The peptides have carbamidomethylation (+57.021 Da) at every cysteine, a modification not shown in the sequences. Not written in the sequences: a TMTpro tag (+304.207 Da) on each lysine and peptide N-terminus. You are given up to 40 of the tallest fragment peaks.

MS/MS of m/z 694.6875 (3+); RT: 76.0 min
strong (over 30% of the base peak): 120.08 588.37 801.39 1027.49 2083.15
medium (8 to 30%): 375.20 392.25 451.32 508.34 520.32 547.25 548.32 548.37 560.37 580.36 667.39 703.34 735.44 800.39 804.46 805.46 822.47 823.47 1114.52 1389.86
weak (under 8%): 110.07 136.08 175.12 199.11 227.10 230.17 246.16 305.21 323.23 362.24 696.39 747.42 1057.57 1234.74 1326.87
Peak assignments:
- 175.12: y1 +R
- 246.16: y2 +A
- 375.20: y3 +E
- 547.25: y5 +GD
- 703.34: y7 +GV
- 800.39: y8 +P
- 392.25: b1 +S
- 588.37: b3 +PV
- 735.44: b4 +F
- 822.47: b5 +S
- 804.46: b5-H2O
- 560.37: a3
- 120.08: F immonium
- 305.21: whole tag
Proposed peptide: SPVFSFSPEPGVGDEAR - high
Modified residues: only the fixed ones; Chemical formula: C87[13C]7H141N21[15N]2O30; Explained intensity: 37%; Backbone bonds with an ion: 10 of 16; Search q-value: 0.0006; Species: Rattus norvegicus; Residues whose order the peaks leave open: P2-V3, F6-E9, G11-V12, G13-D14

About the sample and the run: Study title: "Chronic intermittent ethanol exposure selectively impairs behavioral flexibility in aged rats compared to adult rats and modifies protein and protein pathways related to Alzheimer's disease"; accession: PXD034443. Source species: Rattus norvegicus. Conditions of this sample: material: hippocampus; time: aged (70 weeks old at start); tmt mix: ethanol gavage and water gavage rats; fraction: 1. Proteins were proteolysed with trypsin. The measurements were made on Q Exactive HF.